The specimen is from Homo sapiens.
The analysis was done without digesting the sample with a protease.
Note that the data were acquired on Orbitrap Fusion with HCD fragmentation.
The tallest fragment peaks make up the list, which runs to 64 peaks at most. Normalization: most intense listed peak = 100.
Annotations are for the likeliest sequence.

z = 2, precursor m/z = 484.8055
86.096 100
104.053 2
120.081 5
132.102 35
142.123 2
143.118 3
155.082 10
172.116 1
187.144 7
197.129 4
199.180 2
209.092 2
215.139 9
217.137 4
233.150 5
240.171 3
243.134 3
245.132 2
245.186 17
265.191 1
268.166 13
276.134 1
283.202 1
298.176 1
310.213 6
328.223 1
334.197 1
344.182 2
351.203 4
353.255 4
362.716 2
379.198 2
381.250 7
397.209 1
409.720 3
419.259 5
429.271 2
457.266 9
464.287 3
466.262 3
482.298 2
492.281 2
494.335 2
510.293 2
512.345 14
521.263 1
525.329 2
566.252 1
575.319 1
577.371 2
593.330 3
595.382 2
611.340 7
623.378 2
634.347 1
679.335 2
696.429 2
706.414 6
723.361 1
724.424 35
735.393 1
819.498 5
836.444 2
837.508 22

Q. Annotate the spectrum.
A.
86.10 → Imm-L/I
132.10 → y1
155.08 → int. PG
187.14 → a2
197.13 → b2-H2O
215.14 → b2
243.13 → int. IE
245.19 → y2
268.17 → int. PGL
310.21 → b3-H2O
328.22 → b3
344.18 → int. TIE
381.25 → int. PGLL
397.21 → int. IEPG
429.27 → a4
457.27 → b4
512.35 → y5
593.33 → b6-H2O
611.34 → b6
623.38 → y6-H2O
696.43 → a7
706.41 → b7-H2O
724.42 → b7
819.50 → b8-H2O
837.51 → b8

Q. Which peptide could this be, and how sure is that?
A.
  ITIEPGLLL (99%)

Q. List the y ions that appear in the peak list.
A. y1, y2 and y5.

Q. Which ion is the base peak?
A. m/z 86.096: Imm-L/I, the immonium ion of leucine or isoleucine.

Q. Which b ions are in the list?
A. b2, b3, b4, b6, b7 and b8.

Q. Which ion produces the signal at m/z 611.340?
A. For m/z 611.340, the assignment is b6: the first 6 residues (ITIEPG), charge 1+.